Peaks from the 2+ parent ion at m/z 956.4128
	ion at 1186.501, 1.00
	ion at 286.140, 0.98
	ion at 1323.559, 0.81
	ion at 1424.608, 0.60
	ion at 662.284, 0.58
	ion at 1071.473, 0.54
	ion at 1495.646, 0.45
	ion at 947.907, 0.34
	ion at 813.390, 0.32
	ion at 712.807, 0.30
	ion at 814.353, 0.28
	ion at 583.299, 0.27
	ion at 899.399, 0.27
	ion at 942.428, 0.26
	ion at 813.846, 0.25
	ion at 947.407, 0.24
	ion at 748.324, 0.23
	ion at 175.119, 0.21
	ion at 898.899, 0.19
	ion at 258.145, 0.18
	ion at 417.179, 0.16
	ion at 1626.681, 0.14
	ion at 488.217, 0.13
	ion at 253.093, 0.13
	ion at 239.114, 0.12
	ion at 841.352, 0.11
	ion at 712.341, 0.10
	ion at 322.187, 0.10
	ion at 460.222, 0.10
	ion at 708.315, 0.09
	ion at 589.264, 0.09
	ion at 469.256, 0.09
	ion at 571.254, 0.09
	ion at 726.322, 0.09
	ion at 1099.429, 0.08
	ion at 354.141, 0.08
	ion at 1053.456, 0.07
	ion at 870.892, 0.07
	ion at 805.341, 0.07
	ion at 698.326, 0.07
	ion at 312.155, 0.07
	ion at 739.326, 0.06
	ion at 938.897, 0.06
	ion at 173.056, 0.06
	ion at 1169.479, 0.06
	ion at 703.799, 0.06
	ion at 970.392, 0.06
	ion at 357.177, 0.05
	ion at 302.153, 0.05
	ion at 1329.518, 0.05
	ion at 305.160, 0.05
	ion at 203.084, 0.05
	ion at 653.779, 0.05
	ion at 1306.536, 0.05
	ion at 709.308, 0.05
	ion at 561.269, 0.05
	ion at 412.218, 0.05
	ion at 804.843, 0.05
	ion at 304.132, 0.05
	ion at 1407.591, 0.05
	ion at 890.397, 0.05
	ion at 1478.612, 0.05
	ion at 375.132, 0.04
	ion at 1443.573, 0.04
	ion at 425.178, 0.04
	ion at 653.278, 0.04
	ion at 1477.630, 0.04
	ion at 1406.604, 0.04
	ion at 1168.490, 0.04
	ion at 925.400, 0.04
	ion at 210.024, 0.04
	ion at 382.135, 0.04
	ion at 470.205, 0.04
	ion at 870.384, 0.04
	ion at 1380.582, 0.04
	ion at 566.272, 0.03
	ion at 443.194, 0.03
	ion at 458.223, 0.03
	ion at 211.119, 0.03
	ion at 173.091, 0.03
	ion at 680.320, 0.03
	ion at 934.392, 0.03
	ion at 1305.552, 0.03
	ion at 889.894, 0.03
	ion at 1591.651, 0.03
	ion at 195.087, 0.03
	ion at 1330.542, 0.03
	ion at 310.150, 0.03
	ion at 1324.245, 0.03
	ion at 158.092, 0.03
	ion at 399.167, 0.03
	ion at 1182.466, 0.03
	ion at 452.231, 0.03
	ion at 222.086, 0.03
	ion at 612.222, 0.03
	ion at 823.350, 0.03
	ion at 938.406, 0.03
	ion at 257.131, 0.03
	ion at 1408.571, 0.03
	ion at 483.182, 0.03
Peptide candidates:
  DGLMATHDEETENFFR, very strong, 99%
Modified residues: none
Elemental formula: C81H118N22O30S
Calculated mass: 1910.8105 Da
Error: +0.3 ppm
Intensity explained: 94%
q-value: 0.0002
Neutral mass: 1910.811 Da
Order not shown by the fragments: none
Interpreted peaks: [(158.092, "y1-NH3"), (173.056, "b2"), (173.091, "int AT"), (175.119, "y1"), (203.084, "int MA"), (211.119, "int TH-CO"), (239.114, "int TH"), (253.093, "int HD"), (258.145, "a3"), (286.140, "b3"), (302.153, "int GLM"), (304.132, "int MAT"), (305.160, "y2-NH3"), (310.150, "int ATH"), (322.187, "y2"), (354.141, "int THD"), (382.135, "int HDE"), (399.167, "b4-H2O"), (417.179, "b4"), (425.178, "int ATHD"), (452.231, "y3-NH3"), (460.222, "a5"), (469.256, "y3"), (470.205, "b5-H2O"), (483.182, "int THDE"), (488.217, "b5"), (561.269, "a6"), (566.272, "y4-NH3"), (571.254, "b6-H2O"), (583.299, "y4"), (589.264, "b6"), (653.278, "y10-H2O^2"), (653.779, "y10-H2O^2 M+1"), (662.284, "y10^2"), (698.326, "a7"), (703.799, "y11-H2O^2"), (708.315, "b7-H2O"), (712.341, "y5"), (712.807, "y11^2"), (726.322, "b7"), (739.326, "y12-H2O^2"), (748.324, "y12^2"), (804.843, "y13-H2O^2"), (805.341, "y13-H2O^2 M+1"), (813.390, "y6"), (813.846, "y13^2"), (814.353, "y13^2 M+1"), (841.352, "b8"), (870.384, "y14^2"), (870.892, "y14^2 M+1"), (889.894, "y15-H2O^2"), (890.397, "y15-H2O^2 M+1"), (898.899, "y15^2"), (899.399, "y15^2 M+1"), (925.400, "y7-NH3"), (942.428, "y7"), (947.407, "precursor-H2O^2"), (947.907, "precursor-NH3^2"), (970.392, "b9"), (1053.456, "y8-H2O"), (1071.473, "y8"), (1099.429, "b10"), (1168.490, "y9-H2O"), (1169.479, "y9-NH3"), (1182.466, "b11-H2O"), (1186.501, "y9"), (1305.552, "y10-H2O"), (1306.536, "y10-NH3"), (1323.559, "y10"), (1329.518, "b12"), (1406.604, "y11-H2O"), (1407.591, "y11-NH3"), (1424.608, "y11"), (1443.573, "b13"), (1477.630, "y12-H2O"), (1478.612, "y12-NH3"), (1495.646, "y12"), (1626.681, "y13")]

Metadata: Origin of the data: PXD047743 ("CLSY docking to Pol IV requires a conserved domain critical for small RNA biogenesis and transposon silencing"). This one is from Arabidopsis thaliana. Sample details: material: flowers, immunoprecipitated. Digestion: trypsin. Mass spectrometer used: Q Exactive.